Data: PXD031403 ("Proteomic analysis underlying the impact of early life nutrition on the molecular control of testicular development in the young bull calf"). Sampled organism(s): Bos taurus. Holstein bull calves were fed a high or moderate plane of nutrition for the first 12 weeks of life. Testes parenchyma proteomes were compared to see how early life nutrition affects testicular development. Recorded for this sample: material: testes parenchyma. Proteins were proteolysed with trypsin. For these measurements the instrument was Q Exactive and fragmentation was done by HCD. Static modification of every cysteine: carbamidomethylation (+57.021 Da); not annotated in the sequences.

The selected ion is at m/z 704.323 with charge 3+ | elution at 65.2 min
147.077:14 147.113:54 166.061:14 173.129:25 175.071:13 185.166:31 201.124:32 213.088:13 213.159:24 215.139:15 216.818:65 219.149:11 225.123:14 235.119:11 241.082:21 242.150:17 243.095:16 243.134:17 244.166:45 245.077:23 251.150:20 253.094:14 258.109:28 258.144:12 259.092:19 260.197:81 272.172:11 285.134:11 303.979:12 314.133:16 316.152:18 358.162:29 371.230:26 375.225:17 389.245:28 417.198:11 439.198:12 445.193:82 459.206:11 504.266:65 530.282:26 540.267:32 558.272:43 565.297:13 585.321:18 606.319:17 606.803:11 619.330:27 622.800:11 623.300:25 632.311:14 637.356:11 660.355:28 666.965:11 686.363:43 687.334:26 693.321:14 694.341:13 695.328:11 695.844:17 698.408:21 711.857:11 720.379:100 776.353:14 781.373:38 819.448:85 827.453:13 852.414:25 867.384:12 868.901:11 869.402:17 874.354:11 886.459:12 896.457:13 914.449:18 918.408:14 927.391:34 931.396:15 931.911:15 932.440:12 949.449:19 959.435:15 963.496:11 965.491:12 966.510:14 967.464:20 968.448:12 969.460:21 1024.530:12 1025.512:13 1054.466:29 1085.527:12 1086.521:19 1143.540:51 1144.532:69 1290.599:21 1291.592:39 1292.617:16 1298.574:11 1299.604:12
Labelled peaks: 1144.532 is b11, 147.113 is y1, 244.166 is y2, 781.373 is y7, 1054.466 is y10, 258.109 is b3-H2O, 852.414 is y8, 869.402 is y16^2+ isotope, 147.077 is a2, 175.071 is b2, 694.341 is y6, 565.297 is y5, 1298.574 is y12, 868.901 is y16^2+
Possible peptides:
1) SSTVSVHDPFSDASESSFPK: 99%
Calculated monoisotopic mass: 2109.9491 Da
Bond coverage: 11 of 19
Source protein: AT-rich interaction domain 1B (ARID1B, A0A3Q1MXM3)
Residues: 1385-1404
Species: Bos taurus
Order not fixed by the main ion series: T3-V4, S5-D8, P9-F10, S16-F18
Likely also present: IVDRIDSDGDGFVTTEELK, 3+, precursor 703.68. Ions: 213.159 is b2, 260.197 is y2, 619.330 is y5, 720.379 is y6, 819.448 is y7, 966.510 is y8, 1290.599 is b12